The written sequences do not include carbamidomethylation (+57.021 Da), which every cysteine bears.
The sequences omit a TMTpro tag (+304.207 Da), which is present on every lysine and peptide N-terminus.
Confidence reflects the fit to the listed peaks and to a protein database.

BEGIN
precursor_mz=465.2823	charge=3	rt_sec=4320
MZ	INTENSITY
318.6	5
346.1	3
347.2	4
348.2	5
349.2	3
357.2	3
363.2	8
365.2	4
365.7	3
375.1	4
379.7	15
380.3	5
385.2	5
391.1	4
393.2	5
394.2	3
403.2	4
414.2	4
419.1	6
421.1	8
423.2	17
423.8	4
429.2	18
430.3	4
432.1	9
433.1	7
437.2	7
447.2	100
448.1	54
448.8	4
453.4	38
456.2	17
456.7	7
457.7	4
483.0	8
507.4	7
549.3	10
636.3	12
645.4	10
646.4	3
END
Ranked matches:
#1 IINISSVSTR (0.90)
Chemical formula: C54[13C]7H109N15[15N]2O19
Theoretical neutral mass: 1392.8261 Da
Error: -0.8 ppm
Protein: 3-oxoacyl-[acyl-carrier protein] reductase (KY5_7357c, A0A291QLQ4)
Assigned peaks: b5++ or y8-H2O++ (423.2), b4++ (379.7), y6 (636.3), y5 (549.3), b3 (645.4), y8++ (432.1), y3 (363.2), b3 iso1 (646.4)

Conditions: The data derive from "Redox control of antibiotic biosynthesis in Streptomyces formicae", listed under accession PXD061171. Organism: Streptomyces formicae. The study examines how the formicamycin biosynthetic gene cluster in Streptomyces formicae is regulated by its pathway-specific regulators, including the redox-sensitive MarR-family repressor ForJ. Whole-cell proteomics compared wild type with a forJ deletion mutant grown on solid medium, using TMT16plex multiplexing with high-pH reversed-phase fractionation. The protease here was trypsin. Fragmentation: CID; instrument: Orbitrap Eclipse. MS2 resolution: low (0.5 m/z tolerance).